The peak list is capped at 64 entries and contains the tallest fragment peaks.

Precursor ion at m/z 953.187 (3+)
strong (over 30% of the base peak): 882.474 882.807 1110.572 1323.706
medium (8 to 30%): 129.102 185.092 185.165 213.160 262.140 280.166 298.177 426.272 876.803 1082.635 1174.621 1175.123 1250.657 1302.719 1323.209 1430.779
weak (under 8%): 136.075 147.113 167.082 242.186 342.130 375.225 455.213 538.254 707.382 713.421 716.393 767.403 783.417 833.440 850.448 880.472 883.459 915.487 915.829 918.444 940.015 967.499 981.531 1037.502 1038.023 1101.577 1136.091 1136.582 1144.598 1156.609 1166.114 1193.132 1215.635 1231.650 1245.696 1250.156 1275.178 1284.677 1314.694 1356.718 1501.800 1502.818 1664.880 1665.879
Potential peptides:
#1 IVPSIKPEDLTYAQGYGGVRPQLIDK (prob. 99%)
Chemical formula: C130H209N33O39; Theoretical neutral mass: 2856.5385 Da; Explained intensity: 77%; Bond coverage: 15 of 25; Precursor neutral mass: 2856.539 Da; Residues the ladder does not order: I1-V2, P3-I5, P7-D9, G17-R20, P21-L23
Ion assignments: 129.102 y1-H2O, 136.075 immonium Y, 147.113 y1, 185.165 a2, 213.160 b2, 262.140 y2, 280.166 int PSI-H2O, 298.177 int PSI, 342.130 int PED, 375.225 y3, 426.272 int PSIK, 455.213 int PEDL, 707.382 y13-NH3++, 713.421 y6, 882.474 y24+++, 882.807 y24+++ M+1, 883.459 y16++, 940.015 y17++, 1082.635 y10, 1101.577 y20-H2O++, 1110.572 y20++, 1166.114 y21-NH3++, 1174.621 y21++, 1175.123 y21++ M+1, 1245.696 y11, 1302.719 y12, 1314.694 y24-NH3++, 1323.209 y24++, 1323.706 y24++ M+1, 1430.779 y13, 1501.800 y14, 1664.880 y15, 1665.879 y15 M+1

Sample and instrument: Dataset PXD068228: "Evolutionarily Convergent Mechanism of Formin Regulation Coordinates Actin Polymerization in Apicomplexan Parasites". Species: Toxoplasma gondii ME49. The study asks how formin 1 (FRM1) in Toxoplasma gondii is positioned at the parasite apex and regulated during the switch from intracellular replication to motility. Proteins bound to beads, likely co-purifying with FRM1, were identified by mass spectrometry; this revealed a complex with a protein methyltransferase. Sample details: strain: ME49; extract: in-gel tryptic digest. The peptides come from proteins digested with trypsin. Tandem mass spectra were obtained on Orbitrap Eclipse.